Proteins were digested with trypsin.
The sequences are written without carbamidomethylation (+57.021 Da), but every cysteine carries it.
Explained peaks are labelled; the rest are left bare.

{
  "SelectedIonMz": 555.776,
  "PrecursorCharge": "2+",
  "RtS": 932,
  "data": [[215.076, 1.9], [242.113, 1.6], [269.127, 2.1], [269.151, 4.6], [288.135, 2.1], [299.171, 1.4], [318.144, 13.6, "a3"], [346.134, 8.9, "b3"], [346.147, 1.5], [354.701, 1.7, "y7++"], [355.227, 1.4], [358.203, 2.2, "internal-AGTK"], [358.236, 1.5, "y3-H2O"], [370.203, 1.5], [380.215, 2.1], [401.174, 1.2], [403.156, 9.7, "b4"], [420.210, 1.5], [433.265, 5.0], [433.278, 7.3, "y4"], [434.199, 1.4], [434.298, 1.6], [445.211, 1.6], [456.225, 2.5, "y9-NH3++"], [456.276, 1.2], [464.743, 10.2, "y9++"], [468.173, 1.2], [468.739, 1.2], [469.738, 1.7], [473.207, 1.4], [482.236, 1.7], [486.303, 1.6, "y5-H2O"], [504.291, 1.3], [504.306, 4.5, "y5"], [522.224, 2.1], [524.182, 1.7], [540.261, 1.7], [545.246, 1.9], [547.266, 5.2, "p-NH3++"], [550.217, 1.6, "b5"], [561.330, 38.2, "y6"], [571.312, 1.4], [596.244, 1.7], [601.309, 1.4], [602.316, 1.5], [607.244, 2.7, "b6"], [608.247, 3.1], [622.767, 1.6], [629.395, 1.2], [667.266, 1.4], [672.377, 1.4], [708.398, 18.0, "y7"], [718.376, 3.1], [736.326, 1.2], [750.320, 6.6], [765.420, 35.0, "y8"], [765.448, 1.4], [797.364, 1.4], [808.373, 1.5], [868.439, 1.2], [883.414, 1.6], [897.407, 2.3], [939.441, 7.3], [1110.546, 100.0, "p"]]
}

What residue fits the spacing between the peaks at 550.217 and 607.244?
Between the peaks lies a gap of 57.027, matching glycine (G), for which the residue mass is 57.021.

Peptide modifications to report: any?
Yes, the peptide carries cyclisation to pyroglutamate on the N-terminus.

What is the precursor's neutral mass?
1109.537 Da, the result of (m/z minus 1.00728) times 2.

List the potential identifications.
[Gln->pyro-Glu]-QAYGFGAGTKK (0.99)

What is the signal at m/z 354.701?
What appears at m/z 354.701 is y7++, namely the last 7 residues (FGAGTKK), charge 2+.

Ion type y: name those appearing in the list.
y4, y5, y6, y7, y8 and y9.

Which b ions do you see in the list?
b3, b4, b5 and b6.

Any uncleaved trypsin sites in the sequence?
Cleavage was missed after K10, for a total of 1.